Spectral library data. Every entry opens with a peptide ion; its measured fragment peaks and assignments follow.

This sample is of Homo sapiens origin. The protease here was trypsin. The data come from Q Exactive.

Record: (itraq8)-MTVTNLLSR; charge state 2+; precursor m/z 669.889
1034.566(100.0%)  903.526(47.8%) [y8]
175.119(39.7%) [y1]  201.183(37.4%)
436.250(29.6%) [b1]  203.184(21.8%)
703.410(20.4%) [y6]  851.455(19.2%) [b5]
1194.673(15.8%)  143.100(15.4%)
802.479(15.1%) [y7]  305.208(13.9%)
141.093(13.7%)  219.193(13.5%)
1196.669(12.7%)  147.109(12.6%)
1120.585(12.3%)  1192.661(11.7%)
145.100(10.9%)  158.092(10.9%) [y1-NH3]
537.299(10.8%) [b2]  262.151(10.5%) [y2]
159.104(10.3%)  145.110(10.2%)
205.190(9.9%)  519.290(9.5%) [b2-H2O]
408.257(9.4%) [a1]  329.182(9.3%) [TNL internal]
245.124(9.0%) [y2-NH3]  216.099(8.3%)
1016.560(8.2%)  163.098(8.0%)
375.235(7.8%) [y3]  201.124(7.7%)
112.087(7.5%) [immonium R-NH3]  602.364(7.4%) [y5]
1198.671(7.3%)  221.194(7.3%)
636.366(7.1%) [b3]  964.551(7.0%) [b6]
163.111(6.9%)  161.111(6.9%)
660.883(6.4%) [prec-H2O++]  358.210(6.2%) [y3-NH3]
139.087(6.1%)  319.113(6.0%)
990.542(6.0%)  488.319(5.8%) [y4]
162.094(5.8%)  1190.657(5.8%)
719.407(5.7%) [b4-H2O]  149.117(5.4%)
141.103(5.3%)  859.498(5.2%)
451.317(5.0%)  1118.570(4.8%)
304.226(4.7%)  173.128(4.6%)
200.139(4.5%)  157.097(4.5%)
420.236(4.5%)  585.339(4.3%) [y5-NH3]
228.134(4.2%)  1178.653(4.0%)
1176.654(3.9%)  493.271(3.8%)
160.088(3.7%)  1174.641(3.7%)
885.517(3.6%) [y8-H2O]  104.053(3.6%) [immonium M]
618.357(3.5%) [b3-H2O]  529.299(3.4%)
128.062(3.3%)  284.161(3.3%)
360.204(3.3%)  583.299(3.2%)
136.076(3.1%)  259.093(3.0%)
1119.587(2.9%)  660.336(2.9%)
244.141(2.9%) [y2-H2O]  638.376(2.9%)
442.267(2.9%) [TNLL internal]  110.072(2.9%)
539.309(2.8%)  886.510(2.8%)
833.444(2.7%) [b5-H2O]  1180.669(2.7%)
737.419(2.6%) [b4]  919.500(2.6%)
130.060(2.3%)  103.089(1.8%)
223.201(1.8%)  314.154(1.6%)
1076.567(1.6%)  165.118(1.6%)
297.156(1.6%)  317.109(1.6%)
913.517(1.6%)  404.278(1.5%)
Certainty: 0.99

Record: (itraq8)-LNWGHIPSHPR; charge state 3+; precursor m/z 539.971
110.072(100.0%) [immonium H]  201.183(47.6%)
136.076(37.0%)  593.315(33.2%) [y5]
775.450(31.6%) [b4]  451.315(27.2%)
219.193(26.9%)  145.100(23.6%)
163.098(23.2%)  175.119(22.9%) [y1]
160.088(20.9%)  143.100(20.5%)
418.293(19.8%) [b1]  305.210(19.5%)
162.095(19.4%)  433.268(19.4%)
203.184(18.5%)  153.108(16.5%)
147.109(15.4%)  141.093(14.5%)
163.111(13.5%)  776.438(12.5%)
532.338(11.4%) [b2]  662.387(10.9%)
159.092(10.8%) [immonium W]  205.191(9.6%)
580.359(8.8%)  161.110(8.7%)
139.087(8.7%)  130.065(8.3%)
221.194(8.3%)  145.110(7.4%)
440.279(7.1%)  562.347(7.0%)
158.093(6.9%) [y1-NH3]  272.171(6.8%) [y2]
102.055(6.8%)  159.104(6.3%)
323.220(6.2%)  937.571(6.1%)
141.103(5.7%)  758.404(5.5%) [b4-NH3]
158.081(5.3%)  149.116(5.2%)
434.257(5.2%)  576.275(5.2%)
167.093(5.1%)  706.395(5.1%) [y6]
223.200(5.0%)  935.574(4.8%)
404.278(4.7%)  101.071(4.7%)
679.327(4.7%)  567.323(4.6%)
718.419(4.6%) [b3]  165.118(4.6%)
284.683(4.5%)  255.145(4.4%) [y2-NH3]
660.399(4.4%)  442.755(4.4%)
304.228(4.2%)  223.155(4.2%)
129.102(4.1%)  420.237(4.1%)
201.124(4.1%)  390.297(3.9%) [a1]
933.564(3.9%)  496.264(3.8%) [y4]
195.089(3.8%)  376.243(3.7%)
288.203(3.7%)  452.247(3.7%)
112.087(3.6%) [immonium R-NH3]  362.231(3.6%)
646.381(3.4%)  259.094(3.3%)
157.097(3.3%)  419.248(3.3%)
528.816(3.3%)  774.445(3.2%)
546.357(3.2%)  233.132(3.2%)
436.242(3.2%)  262.152(3.1%)
861.487(3.0%)  183.150(3.0%)
551.308(3.0%)  202.183(3.0%)
251.150(2.9%)  538.344(2.8%)
304.140(2.8%) [PSH-H2O internal]  561.337(2.8%)
188.150(2.8%)  322.152(2.7%) [PSH internal]
690.415(2.7%) [a3]  104.053(2.7%)
188.110(2.7%)  475.315(2.7%)
602.843(2.6%)  344.164(2.6%)
Certainty: 0.90

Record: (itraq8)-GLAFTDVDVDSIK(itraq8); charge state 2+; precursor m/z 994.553
201.183(100.0%)  451.315(77.4%) [y1]
362.231(66.6%) [b1]  546.352(49.2%) [b3]
219.193(48.6%)  475.315(48.5%) [b2]
203.184(43.9%)  145.100(38.3%)
529.309(36.3%)  143.100(31.6%)
661.451(31.1%)  909.496(29.2%) [b6]
447.320(28.3%) [a2]  147.109(28.2%)
388.246(26.2%)  141.093(26.2%)
651.433(24.6%) [y3]  305.209(23.9%) [intact tag]
452.245(20.1%)  221.194(19.9%)
1123.595(19.5%) [b8]  205.190(19.3%)
155.081(18.8%)  163.111(18.2%)
872.483(17.2%)  145.110(16.0%)
693.421(15.8%) [b4]  635.289(15.5%)
764.388(14.4%)  175.119(13.1%)
911.415(12.0%)  1619.789(11.9%)
647.398(11.7%)  136.076(11.6%)
161.111(11.4%)  268.166(11.1%)
436.249(11.1%)  1293.785(11.0%)
418.294(10.7%)  1683.906(10.7%)
564.308(10.6%)  487.318(10.6%)
185.092(10.5%)  139.087(10.3%)
159.104(10.1%)  1337.686(10.0%) [b10]
1620.831(9.8%)  962.512(9.7%)
251.143(9.5%)  404.279(9.3%)
564.399(9.3%) [y2]  188.110(9.1%)
1437.688(9.0%)  141.102(8.8%)
163.098(8.8%)  472.237(8.8%)
149.117(8.4%)  665.436(8.3%)
762.492(7.9%)  518.357(7.6%) [a3]
766.466(7.3%) [y4]  223.201(7.2%)
530.322(7.0%)  1088.566(6.9%)
187.108(6.9%)  110.072(6.9%)
1008.552(6.9%) [b7]  693.334(6.7%)
162.095(6.7%)  865.539(6.6%) [y5]
304.227(6.3%)  233.132(6.3%)
1079.625(6.2%) [y7]  160.088(6.2%)
143.109(6.1%)  980.560(6.1%) [y6]
230.113(6.0%)  794.465(6.0%) [b5]
1269.564(6.0%)  1537.763(5.8%)
215.120(5.8%)  759.395(5.8%)
1012.463(5.8%)  703.396(5.8%)
258.108(5.6%)  604.330(5.6%)
622.380(5.6%)  450.313(5.5%)
157.097(5.5%)  551.316(5.4%)
1406.685(5.4%) [b11-H2O]  134.094(5.4%)
1052.522(5.3%)  1536.755(5.3%)
776.455(5.2%) [b5-H2O]  339.203(5.2%)
129.102(5.1%)  165.118(5.1%)
512.283(5.0%)  497.734(5.0%)
Certainty: 0.99

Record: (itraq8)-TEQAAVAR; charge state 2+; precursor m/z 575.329
175.119(100.0%) [y1]  845.446(98.7%)
246.156(93.4%) [y2]  201.183(73.7%)
163.098(58.7%)  162.095(58.3%)
160.088(49.5%)  420.237(28.2%)
844.420(27.9%)  219.193(27.9%)
158.092(27.8%) [y1-NH3]  203.184(23.7%)
615.358(23.5%) [y6]  229.130(23.4%) [y2-NH3]
843.404(22.8%)  744.399(22.0%) [y7]
599.316(21.3%)  147.109(20.0%)
143.100(19.7%)  805.436(18.9%) [b5]
566.323(18.9%) [prec-H2O++]  163.111(18.5%)
683.385(18.4%)  145.100(18.0%)
255.145(17.5%)  734.393(16.9%) [b4]
388.247(16.7%)  1007.550(16.0%)
141.093(15.9%)  663.359(15.5%) [b3]
205.191(15.4%)  419.251(15.4%)
112.087(14.7%) [immonium R-NH3]  158.081(14.5%)
374.229(14.3%)  1009.557(14.1%)
549.278(13.5%)  1005.542(13.4%)
547.310(13.3%)  728.360(13.2%)
145.110(12.8%)  487.299(12.3%) [y5]
141.102(11.8%)  1003.528(11.3%)
903.486(10.7%)  354.214(10.5%)
159.105(10.4%)  931.462(10.3%)
535.301(10.2%) [b2]  161.110(9.8%)
305.207(9.8%)  139.087(9.7%)
101.071(9.5%) [immonium Q]  329.190(9.4%)
221.194(9.3%)  989.532(9.3%)
465.243(9.2%)  1008.540(9.2%)
991.542(8.6%)  827.407(8.2%)
598.328(8.1%) [y6-NH3]  1002.525(8.1%)
149.116(8.0%)  1006.530(7.9%)
416.260(7.9%) [y4]  367.701(7.9%)
272.171(7.8%)  362.229(7.7%)
729.354(7.6%)  373.219(7.6%)
1001.513(7.1%)  371.239(7.1%)
223.201(7.0%)  847.439(6.6%)
157.108(6.6%) [y1-H2O]  406.257(6.5%) [b1]
157.097(6.4%)  987.526(6.4%)
243.109(6.2%)  242.149(6.0%) [AAV internal]
311.133(5.9%)  684.379(5.8%)
801.417(5.7%)  165.117(5.7%)
169.133(5.7%)  451.315(5.6%)
345.224(5.2%) [y3]  887.443(5.2%)
626.389(5.1%)  710.346(5.1%)
166.102(5.1%)  323.221(5.0%)
140.081(4.8%)  227.102(4.7%)
430.193(4.7%)  521.290(4.4%)
328.198(4.4%) [y3-NH3]  362.269(3.9%)
130.097(2.9%)  200.102(2.9%)
Certainty: 0.99